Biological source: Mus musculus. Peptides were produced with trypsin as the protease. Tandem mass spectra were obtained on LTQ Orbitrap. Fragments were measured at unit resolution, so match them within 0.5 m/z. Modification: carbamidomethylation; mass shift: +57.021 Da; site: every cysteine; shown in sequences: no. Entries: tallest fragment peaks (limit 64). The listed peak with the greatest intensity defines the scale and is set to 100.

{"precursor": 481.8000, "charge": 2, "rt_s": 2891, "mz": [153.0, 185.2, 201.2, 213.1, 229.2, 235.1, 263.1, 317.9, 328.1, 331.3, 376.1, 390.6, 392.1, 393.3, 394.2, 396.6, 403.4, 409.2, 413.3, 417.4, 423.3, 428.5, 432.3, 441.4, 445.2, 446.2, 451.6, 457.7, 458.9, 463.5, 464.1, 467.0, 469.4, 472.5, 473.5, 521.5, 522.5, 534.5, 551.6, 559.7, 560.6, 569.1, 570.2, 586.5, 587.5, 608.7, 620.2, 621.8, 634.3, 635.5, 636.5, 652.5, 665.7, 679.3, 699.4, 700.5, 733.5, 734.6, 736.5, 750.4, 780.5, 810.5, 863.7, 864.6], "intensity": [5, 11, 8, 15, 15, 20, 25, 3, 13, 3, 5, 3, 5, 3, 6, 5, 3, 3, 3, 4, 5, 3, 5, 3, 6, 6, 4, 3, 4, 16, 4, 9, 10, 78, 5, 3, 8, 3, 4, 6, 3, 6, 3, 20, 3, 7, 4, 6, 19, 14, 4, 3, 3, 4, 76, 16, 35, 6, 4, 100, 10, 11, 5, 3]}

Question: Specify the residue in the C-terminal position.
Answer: K (lysine).

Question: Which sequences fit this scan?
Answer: VLDLQQIK[Label:13C(6)] [high]

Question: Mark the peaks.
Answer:
- 153.0: y1+
- 185.2: a2+
- 213.1: b2+
- 328.1: b3+
- 394.2: y3+
- 413.3: a4+
- 472.5: p-H2O++
- 679.3: b6-H2O+
- 750.4: y6+
- 810.5: b7+